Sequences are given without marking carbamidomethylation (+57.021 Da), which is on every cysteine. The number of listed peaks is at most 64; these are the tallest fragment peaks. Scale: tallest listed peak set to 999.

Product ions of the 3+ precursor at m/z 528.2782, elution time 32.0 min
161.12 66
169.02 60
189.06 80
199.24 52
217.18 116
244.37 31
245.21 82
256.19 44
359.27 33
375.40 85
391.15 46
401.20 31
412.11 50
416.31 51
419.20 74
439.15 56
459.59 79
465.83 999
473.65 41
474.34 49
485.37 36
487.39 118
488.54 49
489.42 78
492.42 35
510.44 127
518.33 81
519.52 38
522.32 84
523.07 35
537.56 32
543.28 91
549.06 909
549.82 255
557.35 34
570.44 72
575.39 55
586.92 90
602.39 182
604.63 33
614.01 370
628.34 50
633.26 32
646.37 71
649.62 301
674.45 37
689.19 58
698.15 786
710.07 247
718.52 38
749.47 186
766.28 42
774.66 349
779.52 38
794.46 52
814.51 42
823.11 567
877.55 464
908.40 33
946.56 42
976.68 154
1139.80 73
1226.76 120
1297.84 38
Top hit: STPASYVGAFDAIRK - very strong, 99%
PTMs: none
Chemical formula: C71H111N19O22
Intensity explained: 63%
Ions assigned:
mz,ion
161.12,a(2)
189.06,b(2)
244.37,y(4)^2
375.40,y(6)^2
416.31,y(3)
465.83,y(13)^3
487.39,y(4)
488.54,y(4) 13C
522.32,precursor-H2O^3
549.06,b(11)^2
570.44,y(10)^2
575.39,b(12)-H2O^2
602.39,y(5)
614.01,y(11)^2
649.62,y(12)^2
698.15,y(13)^2
710.07,b(14)-H2O^2
749.47,y(6)
877.55,y(8)
976.68,y(9)
1139.80,y(10)
1226.76,y(11)
1297.84,y(12)

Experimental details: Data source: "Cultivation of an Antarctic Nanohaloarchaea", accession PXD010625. Conditions of this sample: run type: fraction series; organism: Candidatus Nanohaloarchaeum antarcticus with Halorubrum lacusprofundi (enrichment co-culture); material: cells (whole cell protein extract); extract: SDS-PAGE gel slice, in-gel trypsin digest; fraction: gel slice 175-315 kDa. Proteolysis was carried out with trypsin. Data were collected on Orbitrap Fusion Lumos. The fragment scans are low resolution (about ±0.5 m/z).